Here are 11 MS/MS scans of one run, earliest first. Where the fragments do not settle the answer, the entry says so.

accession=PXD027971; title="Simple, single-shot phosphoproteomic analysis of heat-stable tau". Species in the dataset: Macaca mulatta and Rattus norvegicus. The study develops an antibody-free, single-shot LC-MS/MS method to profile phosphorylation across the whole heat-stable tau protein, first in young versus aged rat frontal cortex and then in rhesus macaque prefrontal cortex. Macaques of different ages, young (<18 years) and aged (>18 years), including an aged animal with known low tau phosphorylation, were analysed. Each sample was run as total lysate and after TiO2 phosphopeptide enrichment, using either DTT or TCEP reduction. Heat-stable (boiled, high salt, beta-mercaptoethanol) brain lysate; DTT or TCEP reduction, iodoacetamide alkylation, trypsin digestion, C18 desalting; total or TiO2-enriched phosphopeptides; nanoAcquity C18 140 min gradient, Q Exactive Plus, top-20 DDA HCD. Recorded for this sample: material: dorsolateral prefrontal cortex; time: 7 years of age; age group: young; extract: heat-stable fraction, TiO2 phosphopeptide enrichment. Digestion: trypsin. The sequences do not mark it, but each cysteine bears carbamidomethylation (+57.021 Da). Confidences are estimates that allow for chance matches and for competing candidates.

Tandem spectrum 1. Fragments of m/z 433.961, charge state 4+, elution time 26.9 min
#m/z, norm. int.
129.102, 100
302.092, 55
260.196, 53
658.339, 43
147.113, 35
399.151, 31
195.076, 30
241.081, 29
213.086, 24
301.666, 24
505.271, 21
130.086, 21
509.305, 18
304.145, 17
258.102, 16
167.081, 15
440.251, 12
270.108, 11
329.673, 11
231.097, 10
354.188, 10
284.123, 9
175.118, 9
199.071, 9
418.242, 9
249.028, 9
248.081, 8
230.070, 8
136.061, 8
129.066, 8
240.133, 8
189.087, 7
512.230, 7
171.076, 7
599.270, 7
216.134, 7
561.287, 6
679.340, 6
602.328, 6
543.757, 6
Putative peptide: EEESEKQSKPGEDLK [highly likely, 90%]
Share of listed intensity explained: 49%
Peaks accounted for:
129.102 y1-H2O
130.086 y1-NH3
147.113 y1
231.097 a2
241.081 b2-H2O
260.196 y2
284.123 int(PGE)
329.673 y6++
399.151 int(PGED)
512.230 int(PGEDL)
561.287 y5
658.339 y6

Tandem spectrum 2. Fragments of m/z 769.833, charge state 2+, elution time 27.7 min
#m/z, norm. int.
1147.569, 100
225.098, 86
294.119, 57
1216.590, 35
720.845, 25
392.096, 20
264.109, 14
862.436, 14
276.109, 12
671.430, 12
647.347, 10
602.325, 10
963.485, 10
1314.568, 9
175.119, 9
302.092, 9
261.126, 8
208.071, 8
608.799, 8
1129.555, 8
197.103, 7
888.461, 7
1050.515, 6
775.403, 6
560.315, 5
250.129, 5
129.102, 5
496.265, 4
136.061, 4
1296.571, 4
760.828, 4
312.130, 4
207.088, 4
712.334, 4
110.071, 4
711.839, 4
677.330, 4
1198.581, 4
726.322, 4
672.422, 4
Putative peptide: SHS[+79.9663]PSTSQSGSQLR [almost certain, 99%]
Share of listed intensity explained: 78%
Peaks accounted for:
110.071 H immonium
175.119 y1
197.103 a2
207.088 b2-H2O
225.098 b2
294.119 b3-H3PO4
392.096 b3
560.315 y5
608.799 y12-H3PO4++
647.347 y6
677.330 y13-H3PO4++
720.845 precursor-H3PO4++
726.322 y13++
760.828 precursor-H2O++
775.403 y7
862.436 y8
963.485 y9
1050.515 y10
1129.555 y11-H2O
1147.569 y11
1216.590 y12-H3PO4
1314.568 y12

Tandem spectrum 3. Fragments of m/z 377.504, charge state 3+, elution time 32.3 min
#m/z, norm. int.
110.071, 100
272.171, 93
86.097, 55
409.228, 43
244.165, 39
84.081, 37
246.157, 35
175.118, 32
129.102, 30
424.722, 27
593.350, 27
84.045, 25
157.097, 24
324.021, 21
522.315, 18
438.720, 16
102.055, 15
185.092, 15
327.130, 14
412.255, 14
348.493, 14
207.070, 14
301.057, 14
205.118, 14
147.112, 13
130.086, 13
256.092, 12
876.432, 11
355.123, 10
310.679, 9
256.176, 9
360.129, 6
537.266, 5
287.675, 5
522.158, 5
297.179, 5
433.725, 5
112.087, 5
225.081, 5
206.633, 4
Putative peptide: SPS[+79.9663]GEALHPR [highly likely, 85%]; or S[+79.9663]PSGEALHPR [less likely, 10%]
The peaks do not settle the modification site.
Share of listed intensity explained: 60%
Peaks accounted for (first sequence):
84.045 E-H2O immonium
86.097 L/I immonium
102.055 E immonium
110.071 H immonium
112.087 R-NH3 immonium
157.097 a2
175.118 y1
185.092 b2
205.118 y3++
272.171 y2
297.179 y5++
348.493 y9+++
409.228 y3
424.722 y8-H3PO4++
522.158 int(PS[+79.9663]GEA)
522.315 y4
593.350 y5

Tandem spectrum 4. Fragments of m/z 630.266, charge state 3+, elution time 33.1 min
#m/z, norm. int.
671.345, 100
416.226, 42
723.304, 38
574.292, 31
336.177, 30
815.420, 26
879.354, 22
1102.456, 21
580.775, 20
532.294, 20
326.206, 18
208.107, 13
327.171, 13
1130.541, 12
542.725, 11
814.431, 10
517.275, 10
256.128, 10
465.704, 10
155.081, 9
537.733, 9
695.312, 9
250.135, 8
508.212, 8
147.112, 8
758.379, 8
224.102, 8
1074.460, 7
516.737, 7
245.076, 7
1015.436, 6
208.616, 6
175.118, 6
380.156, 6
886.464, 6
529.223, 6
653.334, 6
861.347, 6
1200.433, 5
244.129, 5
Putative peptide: SGDRSGYSS[+79.9663]PGSPGTPGSR [more likely than not, 75%]; or SGDRSGYS[+79.9663]SPGSPGTPGSR [less likely, 15%]
The peaks do not settle the modification site.
Peaks accounted for (first sequence):
155.081 int(PG)
175.118 y1
208.616 y4++
250.135 y5-H2O++
256.128 int(PGT)
327.171 y7-H2O++
336.177 y7++
416.226 y4
517.275 y5
574.292 y6
653.334 y7-H2O
671.345 y7
695.312 a7
723.304 b7
758.379 y8
879.354 b9-H3PO4
1200.433 b12-H2O

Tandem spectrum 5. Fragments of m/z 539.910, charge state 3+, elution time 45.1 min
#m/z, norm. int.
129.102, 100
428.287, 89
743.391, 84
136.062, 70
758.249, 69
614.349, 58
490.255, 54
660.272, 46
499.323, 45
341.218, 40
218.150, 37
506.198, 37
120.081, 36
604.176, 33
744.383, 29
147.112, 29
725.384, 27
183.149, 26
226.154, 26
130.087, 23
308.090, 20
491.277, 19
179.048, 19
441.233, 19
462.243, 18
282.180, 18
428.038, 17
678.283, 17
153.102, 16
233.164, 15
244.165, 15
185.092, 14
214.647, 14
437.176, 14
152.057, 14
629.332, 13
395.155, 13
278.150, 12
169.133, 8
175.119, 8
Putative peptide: ETSHS[+79.9663]PGVEDAPIAK [about even, 50%]; or ETS[+79.9663]HSPGVEDAPIAK [less likely, 35%]; or ET[+79.9663]SHSPGVEDAPIAK [less likely, 15%]
The peaks do not settle the modification site.
Peaks accounted for (first sequence):
129.102 y1-H2O
130.087 y1-NH3
147.112 y1
214.647 y4++
218.150 y2
282.180 int(API)
428.287 y4
437.176 b4-H2O
490.255 y10-NH3++
499.323 y5
604.176 b5-H2O
614.349 y6
678.283 b7-H3PO4
725.384 y7-H2O
743.391 y7
758.249 b7-H2O

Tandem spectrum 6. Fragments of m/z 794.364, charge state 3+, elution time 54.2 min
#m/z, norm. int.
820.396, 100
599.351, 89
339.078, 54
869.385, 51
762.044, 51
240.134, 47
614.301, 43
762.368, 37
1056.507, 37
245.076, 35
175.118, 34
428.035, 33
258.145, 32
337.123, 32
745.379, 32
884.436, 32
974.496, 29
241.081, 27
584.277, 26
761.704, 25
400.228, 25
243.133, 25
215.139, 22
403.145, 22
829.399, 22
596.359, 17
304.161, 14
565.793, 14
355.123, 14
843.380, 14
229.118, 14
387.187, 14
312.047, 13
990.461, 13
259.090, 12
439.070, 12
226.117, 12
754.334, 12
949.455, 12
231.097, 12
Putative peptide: IGSEEKPGTGRDGAEMS[+79.9663]PVVER [highly likely, 90%]
Share of listed intensity explained: 59%
Peaks accounted for:
175.118 y1
229.118 int(VE)
231.097 int(EE-CO)
240.134 b3-H2O
241.081 int(EE-H2O)
258.145 b3
259.090 int(EE)
304.161 y2
387.187 b4
403.145 int(GSEE)
584.277 int(PGTGRD)
599.351 y5
614.301 b12++
761.704 precursor-H3PO4+++
762.044 precursor-H3PO4+++ isotope
820.396 y16-H3PO4++
869.385 y16++
884.436 y17-H3PO4++
1056.507 y10-H3PO4

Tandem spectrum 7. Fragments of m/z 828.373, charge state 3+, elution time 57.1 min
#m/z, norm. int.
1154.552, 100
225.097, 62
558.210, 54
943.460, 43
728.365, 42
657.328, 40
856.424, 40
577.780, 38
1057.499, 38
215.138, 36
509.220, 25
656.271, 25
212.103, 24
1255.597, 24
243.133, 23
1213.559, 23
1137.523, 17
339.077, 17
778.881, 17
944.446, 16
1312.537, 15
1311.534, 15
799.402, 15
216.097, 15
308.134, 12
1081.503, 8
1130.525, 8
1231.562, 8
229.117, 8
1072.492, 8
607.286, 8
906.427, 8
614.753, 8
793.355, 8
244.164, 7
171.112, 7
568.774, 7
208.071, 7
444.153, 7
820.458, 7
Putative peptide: SHTS[+79.9663]EGAHLDITPNSGAAGNNAGPK [about even, 50%]; or SHT[+79.9663]SEGAHLDITPNSGAAGNNAGPK [about even, 45%]
The peaks do not settle the modification site.
Peaks accounted for (first sequence):
212.103 int(PN)
215.138 int(IT)
216.097 int(SGA)
225.097 b2
229.117 int(LD)
244.164 y2
308.134 b3-H2O
444.153 b8++
509.220 b10-H3PO4++
558.210 b10++
568.774 y13-H2O++
577.780 y13++
614.753 b11++
656.271 b12-H2O++
657.328 y7
728.365 y8
799.402 y9
856.424 y10
943.460 y11
1057.499 y12
1130.525 b11-H3PO4
1137.523 y13-NH3
1154.552 y13
1231.562 b12-H3PO4
1255.597 y14
1311.534 b12-H2O
1312.537 b12-H2O isotope

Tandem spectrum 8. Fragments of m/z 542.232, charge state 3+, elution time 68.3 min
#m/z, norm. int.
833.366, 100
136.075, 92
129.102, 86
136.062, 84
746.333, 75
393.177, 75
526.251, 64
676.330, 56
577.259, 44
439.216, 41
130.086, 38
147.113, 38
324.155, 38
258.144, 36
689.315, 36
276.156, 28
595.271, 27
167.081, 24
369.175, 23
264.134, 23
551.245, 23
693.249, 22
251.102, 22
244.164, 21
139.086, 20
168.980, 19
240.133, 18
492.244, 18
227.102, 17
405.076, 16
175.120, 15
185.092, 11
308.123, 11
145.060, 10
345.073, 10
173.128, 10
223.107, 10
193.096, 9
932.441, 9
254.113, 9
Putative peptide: TTS[+79.9663]PPEVSGYSYEK [about even, 50%]; or T[+79.9663]TSPPEVSGYSYEK [less likely, 25%]; or TT[+79.9663]SPPEVSGYSYEK [less likely, 20%]
The peaks do not settle the modification site.
Peaks accounted for (first sequence):
129.102 y1-H2O
130.086 y1-NH3
136.075 Y immonium
145.060 int(SG)
147.113 y1
185.092 b2-H2O
223.107 int(YS-CO)
227.102 int(PE)
251.102 int(YS)
258.144 y2-H2O
276.156 y2
308.123 int(SGY)
324.155 int(PPE)
369.175 b4-H3PO4
439.216 y3
526.251 y4
595.271 b6-H3PO4
689.315 y5
693.249 b6
746.333 y6
833.366 y7
932.441 y8

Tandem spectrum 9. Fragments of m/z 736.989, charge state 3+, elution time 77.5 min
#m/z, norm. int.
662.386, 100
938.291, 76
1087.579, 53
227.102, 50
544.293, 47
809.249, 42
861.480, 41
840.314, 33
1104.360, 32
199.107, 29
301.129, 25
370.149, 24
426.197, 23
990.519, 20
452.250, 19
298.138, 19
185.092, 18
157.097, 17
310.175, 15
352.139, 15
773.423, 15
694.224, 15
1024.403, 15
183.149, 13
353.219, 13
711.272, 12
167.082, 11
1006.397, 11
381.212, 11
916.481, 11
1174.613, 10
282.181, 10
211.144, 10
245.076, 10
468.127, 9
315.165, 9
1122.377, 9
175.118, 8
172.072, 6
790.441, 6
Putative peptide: HYS[+79.9663]PEDEPSPEAQPIAAYK [almost certain, 99%]
Share of listed intensity explained: 93%
Peaks accounted for:
157.097 int(PS-CO)
167.082 int(PS-H2O)
183.149 int(PI-CO)
185.092 int(PS)
199.107 int(PE-CO)
211.144 int(PI)
227.102 int(PE)
245.076 int(ED)
282.181 int(PIA)
298.138 int(PEA)
301.129 b2
310.175 y2
353.219 int(PIAA)
370.149 b3-H3PO4
381.212 y3
426.197 int(PEAQ)
452.250 y4
468.127 b3
544.293 y10++
662.386 y6
694.224 b5
711.272 b6-H3PO4
773.423 y7-NH3
790.441 y7
809.249 b6
840.314 b7-H3PO4
861.480 y8
938.291 b7
990.519 y9
1024.403 b9-H3PO4
1087.579 y10
1104.360 b9-H2O
1122.377 b9
1174.613 y11

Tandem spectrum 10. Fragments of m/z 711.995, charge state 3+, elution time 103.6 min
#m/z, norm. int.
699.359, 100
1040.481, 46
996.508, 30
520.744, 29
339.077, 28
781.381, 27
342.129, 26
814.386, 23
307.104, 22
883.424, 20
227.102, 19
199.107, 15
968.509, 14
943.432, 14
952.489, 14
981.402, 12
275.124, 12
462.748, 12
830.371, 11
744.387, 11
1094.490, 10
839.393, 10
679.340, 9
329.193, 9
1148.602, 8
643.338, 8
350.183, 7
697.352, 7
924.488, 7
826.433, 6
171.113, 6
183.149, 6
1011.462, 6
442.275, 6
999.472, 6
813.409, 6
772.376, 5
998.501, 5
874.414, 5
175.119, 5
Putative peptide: TS[+79.9663]PSRDSLGLPEDPCLGPR [about even, 55%]; or TSPS[+79.9663]RDSLGLPEDPCLGPR [less likely, 15%]; or TSPSRDS[+79.9663]LGLPEDPCLGPR [less likely, 10%]; or T[+79.9663]SPSRDSLGLPEDPCLGPR [less likely, 10%]
The peaks do not settle the modification site.
Peaks accounted for (first sequence):
171.113 int(LG)
175.119 y1
199.107 int(PE-CO)
227.102 int(PE)
329.193 y3
342.129 int(PED)
350.183 y6++
442.275 y4
520.744 y9++
679.340 precursor-H3PO4+++
699.359 y6
814.386 y7
883.424 b9-H3PO4
943.432 y8
981.402 b9
996.508 b10-H3PO4
1040.481 y9
1094.490 b10

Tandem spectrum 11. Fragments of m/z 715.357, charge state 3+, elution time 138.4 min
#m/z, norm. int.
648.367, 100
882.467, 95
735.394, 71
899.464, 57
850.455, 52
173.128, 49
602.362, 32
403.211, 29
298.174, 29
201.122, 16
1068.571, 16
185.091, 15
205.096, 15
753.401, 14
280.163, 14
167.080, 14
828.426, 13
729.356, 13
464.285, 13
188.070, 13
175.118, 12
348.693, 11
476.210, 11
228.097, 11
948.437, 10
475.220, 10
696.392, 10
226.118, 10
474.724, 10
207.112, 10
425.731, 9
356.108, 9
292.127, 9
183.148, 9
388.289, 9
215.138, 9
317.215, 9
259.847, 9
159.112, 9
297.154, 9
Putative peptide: KDEWGLVAPISPGPLT[+79.9663]PMR [highly likely, 90%]
Share of listed intensity explained: 34%
Peaks accounted for:
175.118 y1
226.118 b2-H2O
280.163 int(PIS-H2O)
298.174 int(PIS)
348.693 y6-H3PO4++
403.211 y3
425.731 y8-H3PO4++
474.724 y8++
696.392 y6-H3PO4
729.356 b6
753.401 y7-H3PO4
828.426 b7
850.455 y8-H3PO4
899.464 b8
948.437 y8